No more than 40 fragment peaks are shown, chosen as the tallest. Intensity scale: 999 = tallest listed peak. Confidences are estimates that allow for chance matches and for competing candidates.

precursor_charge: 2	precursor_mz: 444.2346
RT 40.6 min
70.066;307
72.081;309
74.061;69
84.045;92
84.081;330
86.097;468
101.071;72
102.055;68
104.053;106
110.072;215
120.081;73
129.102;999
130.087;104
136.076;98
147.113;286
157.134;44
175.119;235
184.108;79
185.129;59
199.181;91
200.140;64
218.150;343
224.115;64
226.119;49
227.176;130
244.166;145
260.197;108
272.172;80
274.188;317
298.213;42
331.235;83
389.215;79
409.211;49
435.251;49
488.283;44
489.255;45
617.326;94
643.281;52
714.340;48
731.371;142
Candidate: [+57.0215]-VNEVDVR, probability 90%
Mods: carbamidomethylation on the N-terminus
Elemental formula: C36H62N12O14
Calculated mass: 886.4508 Da
Precursor mass error: +4.3 ppm
Bond coverage: 6 of 6
Order not shown by the fragments: none
Annotation: imm V = 72.081 | imm E-H2O = 84.045 | imm E = 102.055 | a1 = 129.102 | y1 = 175.119 | y2 = 274.188 | y3 = 389.215 | y4 = 488.283 | y5 = 617.326 | y6-NH3 = 714.340 | y6 = 731.371

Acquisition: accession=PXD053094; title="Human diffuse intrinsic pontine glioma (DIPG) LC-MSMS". The sample was taken from Homo sapiens. Conditions of this sample: material: anti-Flag immunoprecipitate from whole-cell lysate; extract: Flag affinity pull-down, SDS-PAGE gel bands. The sample was digested using trypsin. These are HCD spectra acquired on Q Exactive HF.